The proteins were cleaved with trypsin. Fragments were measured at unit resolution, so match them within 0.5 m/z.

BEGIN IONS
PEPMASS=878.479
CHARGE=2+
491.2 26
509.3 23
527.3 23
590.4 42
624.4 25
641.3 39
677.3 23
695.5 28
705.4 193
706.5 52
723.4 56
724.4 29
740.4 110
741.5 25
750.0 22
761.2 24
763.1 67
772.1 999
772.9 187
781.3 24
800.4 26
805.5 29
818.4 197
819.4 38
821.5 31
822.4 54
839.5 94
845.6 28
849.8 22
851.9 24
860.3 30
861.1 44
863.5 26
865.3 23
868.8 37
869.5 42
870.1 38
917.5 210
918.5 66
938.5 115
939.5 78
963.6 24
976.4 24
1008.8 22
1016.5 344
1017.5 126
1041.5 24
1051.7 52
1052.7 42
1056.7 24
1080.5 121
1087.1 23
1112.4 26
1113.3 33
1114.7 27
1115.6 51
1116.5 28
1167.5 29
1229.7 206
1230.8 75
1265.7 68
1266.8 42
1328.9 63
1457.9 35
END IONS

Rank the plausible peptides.
LGQEVNVVVLDVQESK (confidence 0.99)

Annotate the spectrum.
m/z 491.2: y4
m/z 509.3: b5-18
m/z 527.3: b5
m/z 590.4: y5
m/z 624.4: b6-17
m/z 641.3: b6
m/z 705.4: y6
m/z 706.5: y6 isotope
m/z 723.4: b7-17
m/z 724.4: b7-17 isotope
m/z 740.4: b7
m/z 741.5: b7 isotope
m/z 800.4: y7-18
m/z 818.4: y7
m/z 819.4: y7 isotope
m/z 821.5: b8-18
m/z 822.4: b8-17
m/z 839.5: b8
m/z 869.5: parent-18^2
m/z 917.5: y8
m/z 918.5: y8 isotope
m/z 938.5: b9
m/z 939.5: b9 isotope
m/z 1016.5: y9
m/z 1017.5: y9 isotope
m/z 1051.7: b10
m/z 1052.7: b10 isotope
m/z 1115.6: y10
m/z 1116.5: y10 isotope
m/z 1229.7: y11
m/z 1230.8: y11 isotope
m/z 1265.7: b12
m/z 1266.8: b12 isotope
m/z 1328.9: y12
m/z 1457.9: y13

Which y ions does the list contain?
y4, y5, y6, y7, y8, y9, y10, y11, y12 and y13.

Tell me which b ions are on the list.
b5, b6, b7, b8, b9, b10 and b12.